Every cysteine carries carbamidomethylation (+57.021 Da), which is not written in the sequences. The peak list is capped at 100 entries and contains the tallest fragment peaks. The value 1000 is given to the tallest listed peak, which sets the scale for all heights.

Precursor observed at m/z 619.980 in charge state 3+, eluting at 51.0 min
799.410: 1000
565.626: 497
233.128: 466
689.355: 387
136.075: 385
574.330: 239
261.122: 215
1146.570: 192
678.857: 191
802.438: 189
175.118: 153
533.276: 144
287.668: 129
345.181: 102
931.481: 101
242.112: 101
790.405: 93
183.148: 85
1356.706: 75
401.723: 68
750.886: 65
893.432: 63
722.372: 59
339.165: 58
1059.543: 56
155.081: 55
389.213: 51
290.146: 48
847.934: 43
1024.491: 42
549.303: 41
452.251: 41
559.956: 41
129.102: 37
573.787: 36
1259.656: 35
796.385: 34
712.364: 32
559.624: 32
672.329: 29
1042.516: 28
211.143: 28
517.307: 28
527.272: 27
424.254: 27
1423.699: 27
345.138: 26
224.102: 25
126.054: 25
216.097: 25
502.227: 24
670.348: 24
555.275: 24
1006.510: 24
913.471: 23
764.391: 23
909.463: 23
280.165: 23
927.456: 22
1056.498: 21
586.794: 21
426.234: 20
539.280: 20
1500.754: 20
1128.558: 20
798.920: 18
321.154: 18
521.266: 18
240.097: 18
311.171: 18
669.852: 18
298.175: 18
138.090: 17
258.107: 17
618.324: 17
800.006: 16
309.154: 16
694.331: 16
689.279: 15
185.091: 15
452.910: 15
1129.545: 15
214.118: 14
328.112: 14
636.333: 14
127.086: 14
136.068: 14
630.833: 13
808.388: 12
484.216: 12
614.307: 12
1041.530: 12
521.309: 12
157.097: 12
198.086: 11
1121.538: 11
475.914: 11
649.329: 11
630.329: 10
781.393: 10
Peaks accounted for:
* 175.118 = y1
* 290.146 = y2
* 389.213 = y3
* 517.307 = y4
* 574.330 = y5
* 287.668 = y5^2+
* 689.355 = y6
* 345.181 = y6^2+
* 802.438 = y7
* 401.723 = y7^2+
* 931.481 = y8
* 1059.543 = y9
* 1146.570 = y10
* 573.787 = y10^2+
* 1259.656 = y11
* 630.329 = y11^2+
* 1356.706 = y12
* 678.857 = y12^2+
* 722.372 = y13^2+
* 1500.754 = y14
* 750.886 = y14^2+
* 533.276 = y15^3+
* 847.934 = y16^2+
* 565.626 = y16^3+
* 261.122 = b2
* 502.227 = b5
* 712.364 = b7
* 927.456 = b9
* 1056.498 = b10
* 672.329 = y6-17
* 913.471 = y8-18
* 1041.530 = y9-18
* 1042.516 = y9-17
* 521.266 = y9-18^2+
* 1128.558 = y10-18
* 1129.545 = y10-17
* 669.852 = y12-18^2+
* 670.348 = y12-17^2+
* 790.405 = y15-18^2+
* 484.216 = b5-18
* 233.128 = a2
* 614.307 = prec-17^3+
* 127.086 = internal PG-28
* 155.081 = internal PG
* 157.097 = internal SP-28
* 183.148 = internal PI-28
* 185.091 = internal SP
* 198.086 = internal SQ-18
* 211.143 = internal PI
* 216.097 = internal SQ
* 224.102 = internal PGS-18
* 240.097 = internal QE-18
* 242.112 = internal PGS
* 258.107 = internal QE
* 280.165 = internal SPI-18
* 298.175 = internal SPI
* 339.165 = internal PPGS
* 345.138 = internal SQE
* 426.234 = internal PISQ
* 452.251 = internal PGSPI
* 539.280 = internal PGSPIS
* 549.303 = internal PPGSPI
* 555.275 = internal PISQE
* 136.075 = immonium Y
* 630.833 = y11^2+ 13C
ID: YPPGSPISQELN[Deamidated]GKVDR - 0.99
Modifications: deamidation on N12; Monoisotopic mass: 1856.9268 Da; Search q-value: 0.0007; Protein match: Uncharacterized protein (NVIE_001500, A0A060HFG1); Location: 54-70; Taxon: Nitrososphaera viennensis; Observed mass: 1856.918 Da; Order taken from the database: none

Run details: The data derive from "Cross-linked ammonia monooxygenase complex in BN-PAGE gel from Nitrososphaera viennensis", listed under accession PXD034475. The biological source of the sample is Nitrososphaera viennensis EN76. Sample details: strain: EN76; material: membrane protein complex (ammonia monooxygenase band); treatment: DSSO cross-linking; medium: freshwater medium with ammonium chloride and pyruvate, continuous culture; extract: DDM membrane extract, BN-PAGE band 7. The proteins were cleaved with trypsin. Tandem mass spectra were obtained on Q Exactive HF by means of HCD fragmentation.